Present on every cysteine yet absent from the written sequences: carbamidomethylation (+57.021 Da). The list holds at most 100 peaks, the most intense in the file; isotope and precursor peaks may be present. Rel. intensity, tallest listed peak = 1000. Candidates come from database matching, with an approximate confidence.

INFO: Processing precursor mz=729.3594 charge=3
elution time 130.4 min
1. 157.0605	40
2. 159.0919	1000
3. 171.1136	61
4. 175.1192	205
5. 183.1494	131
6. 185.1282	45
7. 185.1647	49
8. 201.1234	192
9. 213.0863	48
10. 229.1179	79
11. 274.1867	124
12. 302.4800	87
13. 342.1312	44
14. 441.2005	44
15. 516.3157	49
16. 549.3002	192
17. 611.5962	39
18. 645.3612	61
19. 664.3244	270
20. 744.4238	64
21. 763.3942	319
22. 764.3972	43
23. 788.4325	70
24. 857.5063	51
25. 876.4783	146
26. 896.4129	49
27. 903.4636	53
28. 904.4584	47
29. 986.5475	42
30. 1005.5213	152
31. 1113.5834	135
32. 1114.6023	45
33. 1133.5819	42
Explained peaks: 159.0919 imm W | 763.3942 y(7) | 664.3244 y(6) | 175.1192 y(1) | 549.3002 y(5) | 201.1234 a(2) | 1005.5213 y(9) | 876.4783 y(8) | 229.1179 b(2) | 213.0863 internal PD | 441.2005 internal PDEV | 342.1312 internal PDE | 764.3972 y(7) 13C | 1133.5819 y(10)
Putative IDs:
- DIWPTPDEVQEIVDSSISR (0.90)
Molecular formula: C95H148N24O35; Monoisotopic mass: 2185.0539 Da; Backbone bonds with an ion: 8 of 18; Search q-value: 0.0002; Observed mass: 2185.056 Da

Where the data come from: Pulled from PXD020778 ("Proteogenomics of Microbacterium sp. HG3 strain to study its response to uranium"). Sample: Microbacterium sp. Experimental condition: strain: HG3. Digestion of the proteins employed trypsin. Data acquired on Q Exactive HF.